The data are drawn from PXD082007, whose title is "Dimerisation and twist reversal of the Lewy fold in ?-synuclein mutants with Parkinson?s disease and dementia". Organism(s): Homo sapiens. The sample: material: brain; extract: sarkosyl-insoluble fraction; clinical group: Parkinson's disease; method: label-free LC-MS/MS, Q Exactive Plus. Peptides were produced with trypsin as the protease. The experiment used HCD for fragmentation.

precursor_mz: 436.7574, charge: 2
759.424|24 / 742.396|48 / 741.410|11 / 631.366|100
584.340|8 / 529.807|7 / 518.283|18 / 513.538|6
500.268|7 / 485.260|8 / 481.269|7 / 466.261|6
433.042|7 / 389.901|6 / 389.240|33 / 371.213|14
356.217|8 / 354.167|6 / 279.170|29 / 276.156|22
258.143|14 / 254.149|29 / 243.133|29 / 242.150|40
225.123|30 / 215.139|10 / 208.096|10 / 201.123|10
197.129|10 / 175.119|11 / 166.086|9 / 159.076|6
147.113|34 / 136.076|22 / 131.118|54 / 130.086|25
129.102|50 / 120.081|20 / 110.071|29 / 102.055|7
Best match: LQLELEK
Match confidence: near certain, 99%
Runners-up: none
Formula: C39H69N9O13
Calculated monoisotopic mass: 871.5015 Da
Intensity explained: 65%
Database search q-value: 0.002
From protein: Kinesin heavy chain isoform 5A (KIF5A, Q12840)
Taxon: Homo sapiens
Marked peaks: 102.055 [imm(E)] | 129.102 [y1-H2O] | 130.086 [y1-NH3] | 147.113 [y1] | 215.139 [int(LE-CO)] | 225.123 [b2-NH3] | 242.150 [b2] | 243.133 [int(LE)] | 258.143 [y2-H2O] | 276.156 [y2] | 356.217 [int(LEL)] | 371.213 [y6-H2O^2] | 389.240 [y3] | 466.261 [b4-H2O] | 485.260 [int(LELE)] | 500.268 [y4-H2O] | 518.283 [y4] | 631.366 [y5] | 741.410 [y6-H2O] | 742.396 [y6-NH3] | 759.424 [y6]